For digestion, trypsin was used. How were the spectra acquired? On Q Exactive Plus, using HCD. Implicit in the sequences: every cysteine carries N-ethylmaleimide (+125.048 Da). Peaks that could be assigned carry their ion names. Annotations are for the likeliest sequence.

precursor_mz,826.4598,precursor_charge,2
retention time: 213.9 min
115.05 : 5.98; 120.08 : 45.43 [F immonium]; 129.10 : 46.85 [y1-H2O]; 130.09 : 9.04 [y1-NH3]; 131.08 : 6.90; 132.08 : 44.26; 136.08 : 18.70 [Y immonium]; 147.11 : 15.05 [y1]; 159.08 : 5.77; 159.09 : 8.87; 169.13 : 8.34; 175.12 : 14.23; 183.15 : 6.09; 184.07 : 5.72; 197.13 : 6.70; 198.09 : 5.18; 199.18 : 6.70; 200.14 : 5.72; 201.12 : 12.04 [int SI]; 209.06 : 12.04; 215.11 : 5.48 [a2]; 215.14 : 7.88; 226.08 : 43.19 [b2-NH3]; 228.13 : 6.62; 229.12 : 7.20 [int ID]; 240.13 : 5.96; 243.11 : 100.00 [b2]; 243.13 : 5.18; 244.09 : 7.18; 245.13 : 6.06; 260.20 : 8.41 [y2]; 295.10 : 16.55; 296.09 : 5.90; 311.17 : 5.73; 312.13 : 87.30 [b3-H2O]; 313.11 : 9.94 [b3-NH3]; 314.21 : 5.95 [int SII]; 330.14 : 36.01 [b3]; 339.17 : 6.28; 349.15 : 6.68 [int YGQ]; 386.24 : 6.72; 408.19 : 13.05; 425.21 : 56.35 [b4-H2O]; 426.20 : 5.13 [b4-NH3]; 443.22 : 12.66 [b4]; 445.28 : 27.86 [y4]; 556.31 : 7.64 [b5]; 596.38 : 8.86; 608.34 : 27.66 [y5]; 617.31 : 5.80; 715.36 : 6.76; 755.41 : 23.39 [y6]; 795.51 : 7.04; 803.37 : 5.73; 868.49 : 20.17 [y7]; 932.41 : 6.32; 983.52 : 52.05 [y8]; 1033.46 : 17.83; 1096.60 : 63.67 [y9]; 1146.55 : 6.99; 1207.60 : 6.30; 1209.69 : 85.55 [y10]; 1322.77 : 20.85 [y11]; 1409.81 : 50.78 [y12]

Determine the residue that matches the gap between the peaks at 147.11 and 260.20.
For a gap of 113.09, the match is leucine or isoleucine (L/I), with residue mass 113.08.

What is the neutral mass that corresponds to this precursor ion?
Applying (m/z − 1.00728) × 2 yields 1650.905 Da.

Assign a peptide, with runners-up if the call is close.
NQSIIIDLFYGQLK
How sure: very high
Runners-up: none found